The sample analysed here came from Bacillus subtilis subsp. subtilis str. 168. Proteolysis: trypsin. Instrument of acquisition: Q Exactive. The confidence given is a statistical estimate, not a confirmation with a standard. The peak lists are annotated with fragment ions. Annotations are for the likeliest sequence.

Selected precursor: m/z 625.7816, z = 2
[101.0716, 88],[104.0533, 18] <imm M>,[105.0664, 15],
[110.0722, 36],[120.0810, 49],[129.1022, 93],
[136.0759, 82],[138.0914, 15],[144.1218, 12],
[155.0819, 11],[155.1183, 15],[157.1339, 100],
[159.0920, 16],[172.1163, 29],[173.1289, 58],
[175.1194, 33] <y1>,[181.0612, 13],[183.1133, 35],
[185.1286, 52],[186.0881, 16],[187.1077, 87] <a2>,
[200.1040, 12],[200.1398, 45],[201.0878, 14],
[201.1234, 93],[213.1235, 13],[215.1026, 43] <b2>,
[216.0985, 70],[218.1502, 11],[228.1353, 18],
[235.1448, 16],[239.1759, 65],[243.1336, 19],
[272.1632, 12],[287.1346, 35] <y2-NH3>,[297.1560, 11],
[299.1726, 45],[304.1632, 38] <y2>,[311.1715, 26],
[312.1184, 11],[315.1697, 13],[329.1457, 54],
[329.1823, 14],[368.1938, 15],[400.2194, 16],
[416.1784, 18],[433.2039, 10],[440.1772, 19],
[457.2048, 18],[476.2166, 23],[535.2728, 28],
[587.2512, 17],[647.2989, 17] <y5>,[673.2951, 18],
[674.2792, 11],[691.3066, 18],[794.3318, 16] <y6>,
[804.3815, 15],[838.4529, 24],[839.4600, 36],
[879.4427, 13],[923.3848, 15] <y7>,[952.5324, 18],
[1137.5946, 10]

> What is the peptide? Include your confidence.
DVLEM[Oxidation]EVDER
Confidence: very high
Close rivals: none found

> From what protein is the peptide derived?
Vegetative protein 296 (sufC, P80866), residues 70 to 79.

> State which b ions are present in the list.
b2.

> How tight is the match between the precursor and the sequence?
-0.8 ppm, based on a calculated m/z of 625.7821.